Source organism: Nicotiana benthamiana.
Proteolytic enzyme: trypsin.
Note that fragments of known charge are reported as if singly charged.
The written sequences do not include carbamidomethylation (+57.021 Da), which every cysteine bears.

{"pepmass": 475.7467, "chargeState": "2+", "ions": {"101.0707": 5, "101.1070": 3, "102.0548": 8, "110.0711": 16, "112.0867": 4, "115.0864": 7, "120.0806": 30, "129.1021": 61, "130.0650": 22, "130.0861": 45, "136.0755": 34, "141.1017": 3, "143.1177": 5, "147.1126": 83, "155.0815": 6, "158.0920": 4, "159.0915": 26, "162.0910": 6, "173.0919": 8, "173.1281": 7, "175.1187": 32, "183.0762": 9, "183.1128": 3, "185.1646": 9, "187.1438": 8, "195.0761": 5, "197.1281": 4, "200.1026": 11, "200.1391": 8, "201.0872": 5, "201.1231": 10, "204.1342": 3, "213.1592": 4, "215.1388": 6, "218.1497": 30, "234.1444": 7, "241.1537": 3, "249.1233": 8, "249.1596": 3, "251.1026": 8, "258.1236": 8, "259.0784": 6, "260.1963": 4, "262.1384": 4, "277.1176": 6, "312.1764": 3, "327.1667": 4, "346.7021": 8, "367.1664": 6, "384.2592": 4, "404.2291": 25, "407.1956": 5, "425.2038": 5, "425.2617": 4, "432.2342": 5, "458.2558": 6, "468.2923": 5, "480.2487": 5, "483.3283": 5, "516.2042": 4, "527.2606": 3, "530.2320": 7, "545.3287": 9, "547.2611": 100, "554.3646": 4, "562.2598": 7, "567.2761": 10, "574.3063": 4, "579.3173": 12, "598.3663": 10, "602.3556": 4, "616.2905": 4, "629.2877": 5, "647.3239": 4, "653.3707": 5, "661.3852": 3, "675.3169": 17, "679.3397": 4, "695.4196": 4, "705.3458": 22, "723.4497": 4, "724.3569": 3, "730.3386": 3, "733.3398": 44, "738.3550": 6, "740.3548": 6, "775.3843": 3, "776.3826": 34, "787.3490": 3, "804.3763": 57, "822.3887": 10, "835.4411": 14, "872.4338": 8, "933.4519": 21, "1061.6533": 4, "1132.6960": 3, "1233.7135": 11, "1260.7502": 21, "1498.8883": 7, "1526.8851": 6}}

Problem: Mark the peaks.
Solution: {"y1 +K": 147.1126, "y2 +A": 218.1497, "y3 +W": 404.2291, "b3 +RFQ": 432.2342, "b4 +D": 547.2611, "b5 +W": 733.3398, "b6 +A": 804.3763, "y1-H2O": 129.1021, "y1-NH3": 130.0861, "y2-H2O": 200.1391, "y2-NH3": 201.1231, "b4-NH3": 530.2320, "b6-NH3": 787.3490, "a5": 705.3458, "a6": 776.3826, "internal WA": 258.1236, "imm Q": 101.0707, "imm K": 101.1070, "imm R-NH3": 112.0867, "imm F": 120.0806, "imm W": 159.0915}

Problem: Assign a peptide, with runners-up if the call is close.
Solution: RFQDWAK (99%)